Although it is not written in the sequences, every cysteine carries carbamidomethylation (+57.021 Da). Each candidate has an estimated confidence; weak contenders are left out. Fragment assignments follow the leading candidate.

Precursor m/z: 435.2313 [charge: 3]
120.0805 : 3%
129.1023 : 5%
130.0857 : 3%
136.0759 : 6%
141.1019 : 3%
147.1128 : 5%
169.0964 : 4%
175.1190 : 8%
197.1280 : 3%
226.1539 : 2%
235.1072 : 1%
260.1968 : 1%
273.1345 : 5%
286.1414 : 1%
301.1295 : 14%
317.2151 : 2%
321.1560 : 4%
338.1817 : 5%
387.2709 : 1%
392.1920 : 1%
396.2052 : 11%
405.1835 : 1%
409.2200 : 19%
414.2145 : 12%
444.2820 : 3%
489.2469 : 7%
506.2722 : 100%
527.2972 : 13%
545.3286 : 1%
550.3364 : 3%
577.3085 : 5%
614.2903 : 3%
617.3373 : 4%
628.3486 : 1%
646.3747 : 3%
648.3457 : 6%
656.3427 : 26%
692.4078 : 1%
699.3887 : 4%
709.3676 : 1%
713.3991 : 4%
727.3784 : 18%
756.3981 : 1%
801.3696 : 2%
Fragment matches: y1+ +R (175.1190); y2+ +Y (338.1817); y3+ +A (409.2200); y4+ +P (506.2722); y5+ +A (577.3085); y6+ +A (648.3457); b2+ +HY (301.1295); b3+ +L (414.2145); b4+ +L (527.2972); b5+ +E (656.3427); b6+ +A (727.3784); y2-NH3+ (321.1560); y3-NH3+ (392.1920); y4-NH3+ (489.2469); b3-H2O+ (396.2052); b6-H2O+ (709.3676); a2+ (273.1345); a5+ (628.3486); internal AP-CO (141.1019); internal AP (169.0964); internal AY (235.1072); immonium Y (136.0759)
Matches:
1) HYLLEAAPAYR, secure
Chemical formula: C61H90N16O16; Mass error: -0.0 ppm; Share of listed intensity explained: 83%; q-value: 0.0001; Species: Trichoplusia ni; Order not fixed by the main ion series: H1-Y2

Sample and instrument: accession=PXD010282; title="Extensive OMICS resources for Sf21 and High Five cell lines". Species listed for the study: Spodoptera frugiperda and Trichoplusia ni. Digestion: trypsin. Peaks come from MaxQuant's processed lists, in which most multiply charged fragments are given as 1+.